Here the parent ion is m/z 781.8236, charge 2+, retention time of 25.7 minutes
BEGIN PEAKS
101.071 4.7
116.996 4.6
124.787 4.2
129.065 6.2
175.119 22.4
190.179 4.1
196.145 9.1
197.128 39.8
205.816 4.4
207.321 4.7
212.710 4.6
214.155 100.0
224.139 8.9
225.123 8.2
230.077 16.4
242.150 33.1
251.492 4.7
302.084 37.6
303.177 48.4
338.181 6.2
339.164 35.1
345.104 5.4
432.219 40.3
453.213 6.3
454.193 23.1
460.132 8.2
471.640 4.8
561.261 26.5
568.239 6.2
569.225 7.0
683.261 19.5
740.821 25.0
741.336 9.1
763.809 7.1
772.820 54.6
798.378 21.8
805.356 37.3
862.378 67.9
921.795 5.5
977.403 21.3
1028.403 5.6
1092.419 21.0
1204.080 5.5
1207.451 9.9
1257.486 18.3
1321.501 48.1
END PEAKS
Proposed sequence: QINDDDGPM[Oxidation]EEQR (confidence 0.99)
Modifications: oxidation on M9
Mass error: +0.8 ppm
Explained intensity: 78%
Bonds covered: 10 of 12
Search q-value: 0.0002
Observed mass: 1561.633 Da
Peak labels: 214.155 = a2; 862.378 = y7; 772.820 = precursor-H2O(2+); 303.177 = y2; 1321.501 = y11; 432.219 = y3; 805.356 = y6; 339.164 = b3-NH3; 242.150 = b2; 561.261 = y4; 454.193 = b4-NH3; 175.119 = y1; 798.378 = y7-CH4SO; 977.403 = y8; 1092.419 = y9; 683.261 = b6-H2O; 230.077 = int. ND; 1207.451 = y10; 224.139 = b2-H2O; 460.132 = int. NDDD; 225.123 = b2-NH3; 569.225 = b5-NH3; 453.213 = b4-H2O; 568.239 = b5-H2O; 338.181 = b3-H2O; 345.104 = int. NDD; 101.071 = a1

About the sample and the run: The sample comes from Arabidopsis thaliana. Conditions of this sample: strain: Columbia-0; genotype: wild type. Digestion enzyme: trypsin. These are HCD spectra acquired on Q Exactive HF.